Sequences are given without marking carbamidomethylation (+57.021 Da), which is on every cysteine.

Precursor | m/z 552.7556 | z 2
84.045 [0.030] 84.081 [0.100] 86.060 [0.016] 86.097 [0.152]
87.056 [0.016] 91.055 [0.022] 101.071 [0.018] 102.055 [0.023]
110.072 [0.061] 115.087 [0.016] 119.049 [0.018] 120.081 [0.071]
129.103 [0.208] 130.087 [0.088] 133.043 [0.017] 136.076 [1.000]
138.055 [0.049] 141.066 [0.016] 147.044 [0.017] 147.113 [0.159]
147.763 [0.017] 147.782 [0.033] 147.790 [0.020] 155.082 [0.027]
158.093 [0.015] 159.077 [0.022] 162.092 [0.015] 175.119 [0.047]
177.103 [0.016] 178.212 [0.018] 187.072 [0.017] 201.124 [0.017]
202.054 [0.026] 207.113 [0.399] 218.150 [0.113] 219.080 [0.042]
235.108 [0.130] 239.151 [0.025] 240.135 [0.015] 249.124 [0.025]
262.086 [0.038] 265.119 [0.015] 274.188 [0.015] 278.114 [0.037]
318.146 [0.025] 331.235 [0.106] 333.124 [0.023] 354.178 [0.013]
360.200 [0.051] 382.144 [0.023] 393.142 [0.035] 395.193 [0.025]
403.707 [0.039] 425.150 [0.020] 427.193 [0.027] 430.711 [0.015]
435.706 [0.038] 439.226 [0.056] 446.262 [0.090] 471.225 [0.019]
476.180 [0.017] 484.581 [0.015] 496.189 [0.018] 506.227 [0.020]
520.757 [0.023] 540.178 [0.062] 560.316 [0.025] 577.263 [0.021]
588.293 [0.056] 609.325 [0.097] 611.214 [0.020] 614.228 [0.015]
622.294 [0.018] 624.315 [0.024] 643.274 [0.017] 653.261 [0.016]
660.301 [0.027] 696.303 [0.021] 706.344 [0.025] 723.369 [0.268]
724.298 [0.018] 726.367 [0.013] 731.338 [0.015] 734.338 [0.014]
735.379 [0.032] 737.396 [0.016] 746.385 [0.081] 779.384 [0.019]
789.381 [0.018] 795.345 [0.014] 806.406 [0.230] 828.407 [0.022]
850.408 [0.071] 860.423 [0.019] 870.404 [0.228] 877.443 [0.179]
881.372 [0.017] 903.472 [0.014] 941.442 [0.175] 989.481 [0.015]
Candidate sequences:
#1 YAM[+15.9949]NYDLAK [0.99]
Elemental formula: C49H73N11O16S
Error: +0.8 ppm
Share of listed intensity explained: 74%
Backbone bonds with an ion: 8 of 8
Observed mass: 1103.497 Da
Stretches of unproven order: none
Fragment ions:
mz,ion
84.081,imm. K-NH3
86.097,imm. L/I
87.056,imm. N
129.103,y1-H2O+
130.087,y1-NH3+
136.076,imm. Y
147.113,y1+
201.124,y2-NH3+
207.113,a2+
218.150,y2+
219.080,int. AM[+15.9949]
235.108,b2+
262.086,int. M[+15.9949]N
278.114,int. NY
318.146,b3-CH4SO+
331.235,y3+
333.124,int. AM[+15.9949]N
382.144,b3+
393.142,int. NYD
403.707,y7-CH4SO++
425.150,int. M[+15.9949]NY
427.193,y7-NH3++
435.706,y7++
439.226,y8-CH4SO++
446.262,y4+
471.225,y8++
496.189,b4+
506.227,int. NYDL
520.757,parent-CH4SO++
540.178,int. M[+15.9949]NYD
609.325,y5+
706.344,y6-NH3+
723.369,y6+
806.406,y7-CH4SO+
870.404,y7+
877.443,y8-CH4SO+
941.442,y8+

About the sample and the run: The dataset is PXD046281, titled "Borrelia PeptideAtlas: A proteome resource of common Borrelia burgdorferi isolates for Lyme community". Sample source (organism): Borreliella burgdorferi. Experimental condition: run type: fraction series; strain: B31-5A4; extract: total proteome, high pH reversed-phase fractionation; fraction: fraction 14.